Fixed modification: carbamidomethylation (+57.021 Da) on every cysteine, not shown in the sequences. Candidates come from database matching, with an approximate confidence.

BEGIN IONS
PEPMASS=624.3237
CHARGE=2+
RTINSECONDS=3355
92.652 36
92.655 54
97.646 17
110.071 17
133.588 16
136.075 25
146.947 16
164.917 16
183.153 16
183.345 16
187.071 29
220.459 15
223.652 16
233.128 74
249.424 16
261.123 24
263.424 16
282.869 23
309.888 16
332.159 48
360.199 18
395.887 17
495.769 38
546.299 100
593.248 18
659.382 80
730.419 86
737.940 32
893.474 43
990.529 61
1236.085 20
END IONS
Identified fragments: 360.20: y3 +ANR | 546.30: y5 +SV | 659.38: y6 +L | 730.42: y7 +A | 893.47: y8 +Y | 990.53: y9 +P | 495.77: y9^2 | 187.07: b2 +AD | 233.13: internal PY-CO | 261.12: internal PY | 332.16: internal APY | 136.08: immonium Y
Best hit: ADAPYALSVANR
Estimated probability: 0.99
Also possible: none in contention
Modified residues: none | Precursor error: +1.8 ppm | Bonds covered: 7 of 11 | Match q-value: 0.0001 | Protein: Serpin B6 (LOC115569725, A0A671Z396) | Protein positions: 125-136 | Protein's organism: Sparus aurata | Measured neutral mass: 1246.633 Da

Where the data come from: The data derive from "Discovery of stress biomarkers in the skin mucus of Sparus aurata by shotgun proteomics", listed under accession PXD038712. The specimen is from Sparus aurata. Conditions of this sample: material: skin mucus; treatment: hypoxia. Peptides were produced with trypsin as the protease. The data come from Q Exactive.